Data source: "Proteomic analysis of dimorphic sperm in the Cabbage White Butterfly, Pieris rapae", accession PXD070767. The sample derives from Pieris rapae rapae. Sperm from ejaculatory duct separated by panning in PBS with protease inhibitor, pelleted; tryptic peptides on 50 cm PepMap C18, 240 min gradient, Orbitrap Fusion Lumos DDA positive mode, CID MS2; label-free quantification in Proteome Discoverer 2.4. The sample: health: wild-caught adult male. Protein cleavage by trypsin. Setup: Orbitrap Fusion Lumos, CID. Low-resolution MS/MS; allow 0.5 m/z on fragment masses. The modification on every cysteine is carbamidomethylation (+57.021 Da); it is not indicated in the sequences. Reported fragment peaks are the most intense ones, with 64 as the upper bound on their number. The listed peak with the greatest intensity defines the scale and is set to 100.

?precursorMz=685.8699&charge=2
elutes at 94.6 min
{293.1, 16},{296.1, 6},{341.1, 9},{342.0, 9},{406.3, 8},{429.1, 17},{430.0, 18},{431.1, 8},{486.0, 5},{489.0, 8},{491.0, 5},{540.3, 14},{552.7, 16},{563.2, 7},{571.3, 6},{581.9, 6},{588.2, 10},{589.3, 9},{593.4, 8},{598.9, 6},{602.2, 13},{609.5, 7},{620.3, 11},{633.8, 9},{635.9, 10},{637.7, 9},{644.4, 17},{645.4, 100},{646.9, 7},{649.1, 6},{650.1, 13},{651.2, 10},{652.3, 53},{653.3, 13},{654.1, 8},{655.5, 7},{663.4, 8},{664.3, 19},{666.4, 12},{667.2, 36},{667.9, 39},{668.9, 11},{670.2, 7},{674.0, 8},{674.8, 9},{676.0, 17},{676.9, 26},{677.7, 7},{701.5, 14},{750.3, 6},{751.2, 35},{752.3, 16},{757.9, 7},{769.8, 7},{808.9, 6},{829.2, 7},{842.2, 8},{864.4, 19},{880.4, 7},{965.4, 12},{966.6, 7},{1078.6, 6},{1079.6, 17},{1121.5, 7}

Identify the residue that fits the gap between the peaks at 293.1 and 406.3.
Gap of 113.2 observed, consistent with residue mass 113.1 for leucine or isoleucine (L/I).

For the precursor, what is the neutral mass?
1369.725 Da, from (m/z − 1.00728) × 2.

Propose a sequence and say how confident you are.
* YELTIVPFFNK, 99%

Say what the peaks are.
y5 (652.3), y6 (751.2), prec-H2O++ (676.9), y7 (864.4), y6 isotope (752.3), b2 (293.1), y5 isotope (653.3), b5-H2O (602.2), y8 (965.4), b5 (620.3), b3 (406.3), y8 isotope (966.6), y9 (1078.6)

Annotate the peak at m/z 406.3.
The m/z 406.3 peak is b3, meaning the first 3 residues (YEL), charge 1+.

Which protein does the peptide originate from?
ATP synthase subunit gamma, mitochondrial (PIBRA_LOCUS14504, A0A9P0TVA5, Pieris brassicae), residues 218 to 228 (other genes whose proteins hold it: 1).

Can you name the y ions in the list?
y5, y6, y7, y8 and y9.